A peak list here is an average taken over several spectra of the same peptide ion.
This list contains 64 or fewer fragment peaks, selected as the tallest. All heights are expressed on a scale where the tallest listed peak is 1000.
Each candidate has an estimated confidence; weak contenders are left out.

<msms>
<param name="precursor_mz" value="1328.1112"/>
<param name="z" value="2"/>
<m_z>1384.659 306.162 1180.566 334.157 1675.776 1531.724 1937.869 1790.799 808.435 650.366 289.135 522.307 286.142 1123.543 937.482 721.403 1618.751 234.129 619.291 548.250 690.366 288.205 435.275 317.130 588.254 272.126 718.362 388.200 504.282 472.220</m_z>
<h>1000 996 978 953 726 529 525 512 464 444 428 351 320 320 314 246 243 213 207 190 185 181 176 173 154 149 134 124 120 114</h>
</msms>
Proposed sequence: WFVDGLFDGSFGFGGEESAGASFLR - 99%
Mods: none; Elemental formula: C124H167N29O37; Intensity explained: 87%; Protein: Phosphoglucomutase (pgm, P36938); Residues: 375-399; Species: Escherichia coli
Peak annotations:
y2 288.205
y3 435.275
y4 522.307
y6 650.366
y7 721.403
y8 808.435
y9 937.482
y11 1123.543
y12 1180.566
y14 1384.659
y15 1531.724
y16 1618.751
y17 1675.776
y18 1790.799
y19 1937.869
b2 334.157
b4 548.250
b6 718.362
a2 306.162
a6 690.366
int. VDG 272.126
int. DGL 286.142

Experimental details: organism=Escherichia coli. MS2 fragmentation method: HCD.